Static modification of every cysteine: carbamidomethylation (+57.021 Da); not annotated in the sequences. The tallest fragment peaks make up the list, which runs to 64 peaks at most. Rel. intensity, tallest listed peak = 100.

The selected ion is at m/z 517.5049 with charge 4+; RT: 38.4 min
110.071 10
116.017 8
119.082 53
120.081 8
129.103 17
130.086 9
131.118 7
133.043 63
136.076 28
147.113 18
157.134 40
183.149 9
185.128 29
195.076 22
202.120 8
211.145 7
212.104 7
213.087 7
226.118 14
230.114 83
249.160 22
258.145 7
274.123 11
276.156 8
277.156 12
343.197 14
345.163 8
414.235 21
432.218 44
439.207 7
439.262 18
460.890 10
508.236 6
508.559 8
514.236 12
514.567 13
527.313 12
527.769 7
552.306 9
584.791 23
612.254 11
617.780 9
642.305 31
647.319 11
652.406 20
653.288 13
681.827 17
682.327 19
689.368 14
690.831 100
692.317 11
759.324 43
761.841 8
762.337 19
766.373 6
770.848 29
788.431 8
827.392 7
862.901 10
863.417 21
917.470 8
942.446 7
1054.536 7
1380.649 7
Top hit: TQIAICPN(deam)NHEVHIYEK [0.90] or TQIAICPNN(deam)HEVHIYEK [0.05]
These differ only in where the modification sits.
Molecular formula: C90H139N25O29S
Calculated monoisotopic mass: 2065.9891 Da
Precursor mass error: +0.7 ppm
Bonds covered: 14 of 16
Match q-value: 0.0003
Precursor neutral mass: 2065.990 Da
Stretches of unproven order: T1-Q2, I14-Y15
Fragment ions, taking the likeliest candidate: 690.831 y11++, 230.114 b2, 133.043 imm(C(cam)), 157.134 internal IA-CO, 642.305 y10++, 185.128 internal IA, 770.848 y12++, 136.076 imm(Y), 584.791 y9++, 249.160 internal IY-CO, 414.235 b4, 762.337 y12-NH3++, 682.327 y11-NH3++, 147.113 y1, 129.103 y1-H2O, 681.827 y11-H2O++, 689.368 y5, 343.197 b3, 514.567 y12+++ isotope, 514.236 y12+++, 277.156 internal IY, 527.313 b5, 274.123 internal IC, 862.901 y14++, 110.071 imm(H), 460.890 y11+++, 552.306 y4, 130.086 y1-NH3, 276.156 y2, 202.120 a2, 917.470 y7, 761.841 y12-H2O++, 788.431 y6, 213.087 b2-NH3, 527.769 y8++, 827.392 y13++, 1380.649 y11, 1054.536 y8, 212.104 b2-H2O, 258.145 y2-H2O

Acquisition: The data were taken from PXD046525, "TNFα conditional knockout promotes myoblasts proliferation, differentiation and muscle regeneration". Sample organism: Mus musculus. Sample conditions: material: primary myoblasts; genotype: floxed control (Tnf flox); time: 2 days differentiation; extract: nuclear protein fraction. Proteins were digested with trypsin. These are HCD spectra acquired on Orbitrap Exploris 480.